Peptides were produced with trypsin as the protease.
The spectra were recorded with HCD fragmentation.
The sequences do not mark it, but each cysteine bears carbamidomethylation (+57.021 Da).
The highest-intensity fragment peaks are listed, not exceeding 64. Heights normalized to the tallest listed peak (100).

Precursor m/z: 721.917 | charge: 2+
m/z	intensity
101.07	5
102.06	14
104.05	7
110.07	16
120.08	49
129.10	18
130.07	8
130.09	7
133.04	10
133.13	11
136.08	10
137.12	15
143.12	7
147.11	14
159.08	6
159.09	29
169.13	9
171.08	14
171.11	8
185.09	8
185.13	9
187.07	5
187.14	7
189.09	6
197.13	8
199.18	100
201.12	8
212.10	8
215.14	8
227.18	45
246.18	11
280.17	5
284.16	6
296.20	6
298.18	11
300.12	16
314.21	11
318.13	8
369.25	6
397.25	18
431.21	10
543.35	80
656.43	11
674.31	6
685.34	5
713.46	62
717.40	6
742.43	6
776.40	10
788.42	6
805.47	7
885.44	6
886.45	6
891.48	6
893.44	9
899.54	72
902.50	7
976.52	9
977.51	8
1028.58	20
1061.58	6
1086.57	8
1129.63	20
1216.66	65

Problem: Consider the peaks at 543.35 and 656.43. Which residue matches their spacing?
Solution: The spacing of 113.08 matches leucine or isoleucine (L/I), whose residue mass is 113.08.

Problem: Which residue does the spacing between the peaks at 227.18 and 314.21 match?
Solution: A gap of 87.03 fits serine (S), residue mass 87.03.

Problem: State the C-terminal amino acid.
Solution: Lysine, i.e. K.

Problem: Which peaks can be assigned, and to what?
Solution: 147.11 y(1), 246.18 y(2), 543.35 y(5), 656.43 y(6), 713.46 y(7), 899.54 y(8), 1028.58 y(9), 1129.63 y(10), 1216.66 y(11), 227.18 b(2), 314.21 b(3), 129.10 y(1)-H2O, 130.09 y(1)-NH3, 296.20 b(3)-H2O, 397.25 b(4)-H2O, 199.18 a(2), 143.12 internal GL-CO, 171.08 internal ST-H2O, 171.11 internal GL, 185.09 internal PS, 189.09 internal ST, 201.12 internal LS, 280.17 internal LPS-H2O, 298.18 internal LPS, 300.12 internal STE-H2O, 318.13 internal STE, 431.21 internal LSTE, 102.06 Imm-E, 159.09 Imm-W

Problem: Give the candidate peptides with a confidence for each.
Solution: LLSTEWGLPSIVK
Confidence: secure, 99%
Could also be: -

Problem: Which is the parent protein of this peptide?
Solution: PRELI domain containing protein 3B (PRELID3B, Q9Y3B1), residues 54 to 66.

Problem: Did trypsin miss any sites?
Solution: It has none.